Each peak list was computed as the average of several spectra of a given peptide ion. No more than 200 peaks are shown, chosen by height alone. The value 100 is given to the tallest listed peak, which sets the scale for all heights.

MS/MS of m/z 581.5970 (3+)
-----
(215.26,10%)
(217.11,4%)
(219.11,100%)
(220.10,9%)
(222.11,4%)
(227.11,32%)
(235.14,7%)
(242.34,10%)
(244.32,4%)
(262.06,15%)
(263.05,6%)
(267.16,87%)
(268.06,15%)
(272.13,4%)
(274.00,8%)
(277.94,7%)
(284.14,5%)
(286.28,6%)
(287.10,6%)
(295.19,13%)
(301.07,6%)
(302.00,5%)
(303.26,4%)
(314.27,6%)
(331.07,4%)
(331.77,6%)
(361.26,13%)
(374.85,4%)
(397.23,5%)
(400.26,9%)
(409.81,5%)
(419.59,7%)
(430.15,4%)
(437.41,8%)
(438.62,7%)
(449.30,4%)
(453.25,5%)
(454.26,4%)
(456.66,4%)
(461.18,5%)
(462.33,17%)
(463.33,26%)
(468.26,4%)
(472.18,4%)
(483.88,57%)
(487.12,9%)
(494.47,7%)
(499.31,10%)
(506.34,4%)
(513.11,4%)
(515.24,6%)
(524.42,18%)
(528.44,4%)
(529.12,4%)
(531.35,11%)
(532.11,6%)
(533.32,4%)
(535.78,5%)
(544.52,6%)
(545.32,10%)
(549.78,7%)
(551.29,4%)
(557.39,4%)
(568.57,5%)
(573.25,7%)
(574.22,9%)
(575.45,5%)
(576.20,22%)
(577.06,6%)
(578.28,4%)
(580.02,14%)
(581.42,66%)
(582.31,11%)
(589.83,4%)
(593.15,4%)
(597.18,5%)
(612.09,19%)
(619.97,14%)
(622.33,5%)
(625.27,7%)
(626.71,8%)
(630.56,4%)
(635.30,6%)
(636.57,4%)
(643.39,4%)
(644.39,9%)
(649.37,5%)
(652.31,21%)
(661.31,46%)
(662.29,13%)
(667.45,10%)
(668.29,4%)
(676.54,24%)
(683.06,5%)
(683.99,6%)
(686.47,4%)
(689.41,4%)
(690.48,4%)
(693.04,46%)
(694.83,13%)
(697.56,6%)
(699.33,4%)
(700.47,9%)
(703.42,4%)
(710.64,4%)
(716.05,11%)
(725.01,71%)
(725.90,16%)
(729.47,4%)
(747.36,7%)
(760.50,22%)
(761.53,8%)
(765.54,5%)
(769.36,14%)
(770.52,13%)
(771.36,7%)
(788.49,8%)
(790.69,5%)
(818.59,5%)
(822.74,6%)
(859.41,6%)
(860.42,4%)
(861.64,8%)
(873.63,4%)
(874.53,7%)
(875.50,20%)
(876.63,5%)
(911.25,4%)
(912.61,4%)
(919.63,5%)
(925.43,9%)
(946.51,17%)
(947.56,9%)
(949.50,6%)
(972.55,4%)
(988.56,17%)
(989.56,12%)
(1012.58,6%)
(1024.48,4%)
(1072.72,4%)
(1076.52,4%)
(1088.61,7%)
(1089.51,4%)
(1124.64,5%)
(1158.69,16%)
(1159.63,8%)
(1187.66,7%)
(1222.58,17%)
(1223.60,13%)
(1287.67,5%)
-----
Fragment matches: y2 at 262.06; a2 at 267.16; b2 at 295.19; y3 at 361.26; y12³⁺ at 483.88; y4 at 524.42; y10²⁺ at 612.09; y5-NH3 at 644.39; y5 at 661.31; y5 isotope at 662.29; y11-H2O²⁺ at 667.45; y11²⁺ at 676.54; y12-H2O²⁺ at 716.05; y12²⁺ at 725.01; y6 at 760.50; y6 isotope at 761.53; y7 at 873.63; y8 at 988.56; y8 isotope at 989.56; y10 at 1222.58; y10 isotope at 1223.60
Best match: YMPESM(ox)DIVHYVDK (prob. 0.99)
Intensity explained: 31% | Backbone bonds with an ion: 10 of 13 | Order not shown by the fragments: Y1-M2, S5-M6, D13-K14

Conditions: Organism of origin: Escherichia coli. These are HCD spectra. The fragment scans are low resolution (about ±0.5 m/z).